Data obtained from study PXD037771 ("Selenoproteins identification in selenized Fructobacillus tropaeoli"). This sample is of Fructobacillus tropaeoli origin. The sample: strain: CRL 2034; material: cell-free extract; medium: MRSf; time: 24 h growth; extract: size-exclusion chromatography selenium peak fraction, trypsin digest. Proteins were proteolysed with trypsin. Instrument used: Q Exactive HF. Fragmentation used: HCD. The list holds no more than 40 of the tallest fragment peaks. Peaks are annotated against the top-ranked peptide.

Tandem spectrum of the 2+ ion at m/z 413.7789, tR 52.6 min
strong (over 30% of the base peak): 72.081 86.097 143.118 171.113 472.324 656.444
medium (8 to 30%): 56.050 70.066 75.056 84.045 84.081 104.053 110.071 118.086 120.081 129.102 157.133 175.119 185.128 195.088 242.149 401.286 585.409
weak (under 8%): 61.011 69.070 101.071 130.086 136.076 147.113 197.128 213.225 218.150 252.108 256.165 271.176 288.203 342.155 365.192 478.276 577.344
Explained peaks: a2 = 143.118, L/I immonium = 86.097, y4 = 472.324, b2 = 171.113, y6 = 656.444, internal IA-CO = 157.133, b3 = 242.149, y5 = 585.409, y1 = 175.119, internal IA = 185.128, y3 = 401.286, y2-NH3 = 271.176, internal AIA = 256.165, y2 = 288.203
Suggested sequence: GIAIALIR
Confidence in the match: high
Modified residues: none
Precursor error: -0.5 ppm
Matched intensity: 62%
Cleavages seen: 6 of 7
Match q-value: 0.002
Taxon: Fructobacillus tropaeoli
Residues whose order the peaks leave open: G1-I2